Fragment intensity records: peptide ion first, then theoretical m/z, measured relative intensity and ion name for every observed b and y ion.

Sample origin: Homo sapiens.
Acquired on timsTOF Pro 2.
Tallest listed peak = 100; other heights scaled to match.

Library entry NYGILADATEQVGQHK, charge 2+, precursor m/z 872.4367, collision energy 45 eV
278.114 70 b2
284.172 52 y2
335.135 87 b3
448.219 58 b4
469.252 67 y4
561.303 43 b5
568.320 84 y5
632.340 100 b6
696.379 42 y6
747.367 22 b7
825.421 45 y7
919.452 48 b9
926.469 45 y8
997.506 63 y9
1112.533 50 y10
1183.570 33 y11
1296.654 67 y12
1409.738 37 y13
1460.702 9 b14
1466.760 52 y14

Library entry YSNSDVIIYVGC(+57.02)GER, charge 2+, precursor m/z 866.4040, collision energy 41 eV
361.183 35 y3
365.146 19 b3
452.178 42 b4
567.205 33 b5
578.235 79 y5
666.273 46 b6
677.304 75 y6
779.357 35 b7
840.367 80 y7
892.441 23 b8
953.451 82 y8
1055.504 34 b9
1066.535 60 y9
1154.573 27 b10
1165.603 100 y10
1280.630 34 y11
1367.662 14 y12

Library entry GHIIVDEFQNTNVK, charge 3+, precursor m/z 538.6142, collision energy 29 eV
308.172 61 b3
421.256 51 b4
425.725 69 y7²⁺
461.272 56 y4
520.324 66 b5
575.315 79 y5
635.351 100 b6
703.373 82 y6
764.394 68 b7
850.442 41 y7
911.462 46 b8
979.484 35 y8
1153.564 49 b10

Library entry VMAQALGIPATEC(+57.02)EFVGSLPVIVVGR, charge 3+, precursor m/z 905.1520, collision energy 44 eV
231.116 58 b2
331.209 76 y3
430.212 47 b4
614.333 33 b6
671.354 40 b7
739.482 100 y7
784.439 40 b8
852.567 24 y8
939.599 32 y9
952.528 17 b10
965.509 53 y18²⁺
996.620 93 y10
1053.576 28 b11
1095.688 23 y11
1182.619 28 b12
1531.830 35 y14

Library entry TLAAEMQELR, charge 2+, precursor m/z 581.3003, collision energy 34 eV
215.139 23 b2
357.213 8 b4
417.246 31 y3
486.256 17 b5
545.304 12 y4
676.345 35 y5
745.355 15 b7
805.387 70 y6
876.424 57 y7
947.461 100 y8
1060.546 10 y9

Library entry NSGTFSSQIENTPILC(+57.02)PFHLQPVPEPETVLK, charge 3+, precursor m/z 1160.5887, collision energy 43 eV
594.252 57 b6
865.977 100 y15²⁺
912.504 61 y8
922.427 54 b9
945.993 45 y16²⁺
1011.572 27 y9
1051.469 30 b10
1108.625 26 y10
1158.127 66 y20²⁺
1165.512 98 b11
1266.560 43 b12
1279.670 84 y22²⁺
1284.631 9 b23²⁺
1336.212 75 y23²⁺
1397.679 88 b25²⁺
1443.757 40 y25²⁺

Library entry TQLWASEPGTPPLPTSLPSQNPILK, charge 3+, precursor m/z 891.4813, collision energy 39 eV
343.198 20 b3
448.764 41 y8²⁺
470.334 17 y4
505.306 32 y9²⁺
529.277 18 b4
584.377 17 y5
600.314 21 b5
647.872 26 y12²⁺
687.346 29 b6
704.414 14 y13²⁺
712.435 21 y6
799.467 8 y7
801.467 100 y15²⁺
816.389 58 b7
851.991 45 y16²⁺
896.520 94 y8
913.441 25 b8
929.028 26 y18²⁺
970.463 21 b9
993.549 21 y19²⁺
1037.065 30 y20²⁺
1071.510 30 b10
1096.636 18 y10
1197.684 7 y11
1294.737 16 y12
1378.700 7 b13
1504.873 3 y14

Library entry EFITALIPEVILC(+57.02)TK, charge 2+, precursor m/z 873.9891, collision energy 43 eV
277.118 49 b2
390.202 29 b3
408.191 24 y3
521.275 24 y4
562.287 30 b5
634.359 19 y5
675.371 56 b6
733.428 27 y6
788.455 35 b7
862.470 33 y7
959.523 100 y8
1072.607 80 y9
1185.691 21 y10
1256.728 19 y11
1357.776 13 y12

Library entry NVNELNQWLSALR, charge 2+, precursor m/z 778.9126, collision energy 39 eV
214.119 100 b2
288.203 44 y2
328.162 60 b3
359.240 4 y3
446.272 59 y4
457.204 39 b4
559.356 34 y5
570.288 27 b5
684.331 27 b6
745.436 52 y6
812.390 49 b7
873.494 27 y7
987.537 62 y8
998.469 37 b8
1100.621 39 y9
1111.553 23 b9
1198.585 30 b10
1229.664 38 y10
1269.622 20 b11
1343.707 32 y11
1442.775 4 y12

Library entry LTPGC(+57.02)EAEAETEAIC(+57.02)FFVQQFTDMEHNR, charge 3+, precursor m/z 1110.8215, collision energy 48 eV
289.162 66 y2
426.221 39 y3
555.263 100 y4
653.286 73 y10²⁺
658.286 45 b6
686.304 44 y5
729.324 30 b7
902.378 71 y7
929.403 31 b9
986.446 46 y15²⁺
1021.964 61 y16²⁺
1049.447 31 y8
1086.485 67 y17²⁺
1137.009 40 y18²⁺
1159.494 60 b11
1177.505 47 y9
1237.049 53 y20²⁺
1301.570 6 y21²⁺
1305.564 29 y10
1359.573 44 b13
1558.663 56 y26²⁺